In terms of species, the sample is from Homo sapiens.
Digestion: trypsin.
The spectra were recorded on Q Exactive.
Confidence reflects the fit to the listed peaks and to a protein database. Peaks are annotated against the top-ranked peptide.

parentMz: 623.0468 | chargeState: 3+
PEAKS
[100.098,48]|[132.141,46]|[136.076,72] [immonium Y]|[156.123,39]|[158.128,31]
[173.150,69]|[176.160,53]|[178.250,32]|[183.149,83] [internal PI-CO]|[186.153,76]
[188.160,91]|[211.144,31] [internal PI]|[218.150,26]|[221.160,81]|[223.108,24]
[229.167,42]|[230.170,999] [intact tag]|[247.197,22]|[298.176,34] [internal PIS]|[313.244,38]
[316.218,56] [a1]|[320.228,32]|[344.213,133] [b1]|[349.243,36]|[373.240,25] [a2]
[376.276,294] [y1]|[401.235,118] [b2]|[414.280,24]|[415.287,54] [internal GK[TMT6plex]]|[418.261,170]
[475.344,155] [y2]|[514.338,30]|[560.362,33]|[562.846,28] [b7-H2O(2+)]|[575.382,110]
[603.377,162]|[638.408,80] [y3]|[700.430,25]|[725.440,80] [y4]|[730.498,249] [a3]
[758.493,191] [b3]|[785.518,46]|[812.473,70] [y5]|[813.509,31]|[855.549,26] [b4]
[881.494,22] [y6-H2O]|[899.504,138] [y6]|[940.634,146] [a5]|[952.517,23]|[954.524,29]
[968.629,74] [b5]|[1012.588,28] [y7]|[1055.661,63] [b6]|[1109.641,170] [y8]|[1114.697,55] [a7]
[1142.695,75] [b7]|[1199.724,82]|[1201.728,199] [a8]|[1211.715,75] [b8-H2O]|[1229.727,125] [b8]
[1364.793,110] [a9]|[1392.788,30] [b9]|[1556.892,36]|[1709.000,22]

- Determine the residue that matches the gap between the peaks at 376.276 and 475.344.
  For a gap of 99.068, the match is valine (V), with residue mass 99.068.

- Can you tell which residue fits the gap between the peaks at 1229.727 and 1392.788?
  They sit 163.061 apart, and that matches tyrosine (Y) (residue mass 163.063).

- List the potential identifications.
  [TMT6plex]-NGK[TMT6plex]PISSSYVK[TMT6plex]
ID confidence: confident

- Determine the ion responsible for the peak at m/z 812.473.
  mz=812.473; ion=y5; description=the last 5 residues (SSYVK), charge 1+

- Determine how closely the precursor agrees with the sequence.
  Error +0.1 ppm vs. calculated m/z 623.0467.

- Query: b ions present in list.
  b1, b2, b3, b4, b5, b6, b7, b8 and b9.